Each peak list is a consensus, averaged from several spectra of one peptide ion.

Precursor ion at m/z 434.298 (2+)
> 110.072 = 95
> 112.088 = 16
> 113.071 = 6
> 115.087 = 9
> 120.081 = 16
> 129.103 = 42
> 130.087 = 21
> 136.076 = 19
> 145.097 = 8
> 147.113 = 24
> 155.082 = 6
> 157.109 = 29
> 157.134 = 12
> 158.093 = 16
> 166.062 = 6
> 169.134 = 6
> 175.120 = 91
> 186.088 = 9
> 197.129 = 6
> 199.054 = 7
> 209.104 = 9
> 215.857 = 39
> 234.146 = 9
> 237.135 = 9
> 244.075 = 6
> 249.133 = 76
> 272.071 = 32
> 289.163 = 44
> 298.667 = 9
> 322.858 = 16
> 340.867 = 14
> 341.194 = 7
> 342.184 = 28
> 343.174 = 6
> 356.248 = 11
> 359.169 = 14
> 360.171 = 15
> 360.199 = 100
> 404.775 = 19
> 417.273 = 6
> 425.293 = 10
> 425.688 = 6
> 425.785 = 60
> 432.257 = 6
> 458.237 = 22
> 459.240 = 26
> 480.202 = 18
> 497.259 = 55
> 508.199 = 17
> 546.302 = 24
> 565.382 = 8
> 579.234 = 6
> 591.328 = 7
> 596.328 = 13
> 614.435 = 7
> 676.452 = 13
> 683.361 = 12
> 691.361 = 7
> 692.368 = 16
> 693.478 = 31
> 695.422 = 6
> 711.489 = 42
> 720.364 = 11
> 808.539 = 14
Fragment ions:
* 175.120 = y1
* 614.435 = y5
* 711.489 = y6
* 356.248 = y6++
* 565.382 = b5
* 693.478 = b6
* 157.109 = y1-H2O
* 158.093 = y1-NH3
* 237.135 = b2-NH3
* 676.452 = b6-NH3
* 425.293 = parent-H2O++
* 425.785 = parent-NH3++
* 112.088 = imm R-NH3
Best candidate: RPVVLKR
Probability: 0.98
Elemental formula: C39H74N14O8; Theoretical neutral mass: 866.5814 Da; Bond coverage: 4 of 6; Protein's organism: Escherichia coli

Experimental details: Organism: Escherichia coli. Fragmentation method: HCD.